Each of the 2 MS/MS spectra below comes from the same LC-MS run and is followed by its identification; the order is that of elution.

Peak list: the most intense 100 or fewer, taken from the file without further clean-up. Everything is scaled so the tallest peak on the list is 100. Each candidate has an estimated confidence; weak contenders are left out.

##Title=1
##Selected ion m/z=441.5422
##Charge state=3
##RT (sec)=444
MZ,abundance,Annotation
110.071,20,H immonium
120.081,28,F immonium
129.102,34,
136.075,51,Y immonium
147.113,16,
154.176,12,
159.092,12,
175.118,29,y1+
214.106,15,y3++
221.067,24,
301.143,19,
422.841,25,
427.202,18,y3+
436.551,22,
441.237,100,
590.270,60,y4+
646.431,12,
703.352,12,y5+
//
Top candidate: KDNDFIYHDR (prob. 90%)

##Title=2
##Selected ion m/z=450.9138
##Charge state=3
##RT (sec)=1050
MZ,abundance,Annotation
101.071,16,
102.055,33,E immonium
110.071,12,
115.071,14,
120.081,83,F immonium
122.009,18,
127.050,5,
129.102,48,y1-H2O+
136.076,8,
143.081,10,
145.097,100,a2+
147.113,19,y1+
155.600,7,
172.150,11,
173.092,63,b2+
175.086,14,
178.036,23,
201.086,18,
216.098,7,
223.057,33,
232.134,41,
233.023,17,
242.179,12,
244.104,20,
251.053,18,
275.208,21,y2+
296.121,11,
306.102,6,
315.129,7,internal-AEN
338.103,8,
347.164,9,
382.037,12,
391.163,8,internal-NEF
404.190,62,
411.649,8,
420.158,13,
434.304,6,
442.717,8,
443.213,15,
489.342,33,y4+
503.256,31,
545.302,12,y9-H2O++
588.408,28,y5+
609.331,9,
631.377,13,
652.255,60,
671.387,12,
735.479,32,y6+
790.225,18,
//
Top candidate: TAAENEFVTLKK (prob. 95%)

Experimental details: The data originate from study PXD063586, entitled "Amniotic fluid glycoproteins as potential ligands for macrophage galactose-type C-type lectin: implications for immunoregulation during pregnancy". Origin (species): Homo sapiens. Conditions of this sample: material: amniotic fluid. Peptides were produced with trypsin as the protease. Which instrument? Orbitrap Exploris 480.